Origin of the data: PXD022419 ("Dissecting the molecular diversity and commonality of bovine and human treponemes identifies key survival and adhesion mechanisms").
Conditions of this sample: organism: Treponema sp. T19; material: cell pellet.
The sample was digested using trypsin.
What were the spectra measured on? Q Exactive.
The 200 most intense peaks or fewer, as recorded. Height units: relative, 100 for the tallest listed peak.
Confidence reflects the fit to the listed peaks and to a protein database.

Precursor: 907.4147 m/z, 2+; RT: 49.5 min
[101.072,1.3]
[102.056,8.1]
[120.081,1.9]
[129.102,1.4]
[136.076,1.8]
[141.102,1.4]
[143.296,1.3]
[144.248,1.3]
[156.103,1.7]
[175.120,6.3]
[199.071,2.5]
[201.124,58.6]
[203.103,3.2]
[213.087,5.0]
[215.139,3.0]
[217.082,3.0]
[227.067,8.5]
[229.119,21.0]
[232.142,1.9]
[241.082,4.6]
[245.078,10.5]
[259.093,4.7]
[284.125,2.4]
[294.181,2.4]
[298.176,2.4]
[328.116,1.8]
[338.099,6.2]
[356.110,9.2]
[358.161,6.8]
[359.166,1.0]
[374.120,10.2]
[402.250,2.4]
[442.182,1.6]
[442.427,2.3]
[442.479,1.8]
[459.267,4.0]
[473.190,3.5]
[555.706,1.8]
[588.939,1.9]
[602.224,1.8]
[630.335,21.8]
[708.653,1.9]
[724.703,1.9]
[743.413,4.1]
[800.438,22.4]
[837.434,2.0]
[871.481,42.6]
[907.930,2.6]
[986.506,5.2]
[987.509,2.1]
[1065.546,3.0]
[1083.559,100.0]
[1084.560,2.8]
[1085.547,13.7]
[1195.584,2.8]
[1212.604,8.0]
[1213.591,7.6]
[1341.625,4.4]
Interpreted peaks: 175.120 (y1); 232.142 (y2); 402.250 (y4); 459.267 (y5); 630.335 (y7); 743.413 (y8); 800.438 (y9); 871.481 (y10); 986.506 (y11); 1083.559 (y12); 1212.604 (y13); 1341.625 (y14); 229.119 (b2); 358.161 (b3); 473.190 (b4); 602.224 (b5); 1065.546 (y12-H2O); 1195.584 (y13-NH3); 201.124 (a2); 213.087 (internal PD); 217.082 (internal ED-CO); 227.067 (internal ED-H2O); 241.082 (internal EE-H2O); 245.078 (internal ED); 259.093 (internal EE); 284.125 (internal PDA); 356.110 (internal EDE-H2O); 374.120 (internal EDE); 102.056 (imm E); 359.166 (b3 M+1); 987.509 (y11 M+1); 1084.560 (y12 M+1)
Leading candidate: DIEDEEPDAGLGNGGLGR [0.99]
Error: +1.2 ppm; Matched intensity: 84%; Bonds covered: 14 of 17; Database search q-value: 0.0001; Protein match: Alpha-1,4 glucan phosphorylase (HMPREF9195_00355, A0AA87NN68); Order not shown by the fragments: D1-I2, G12-N13, G15-L16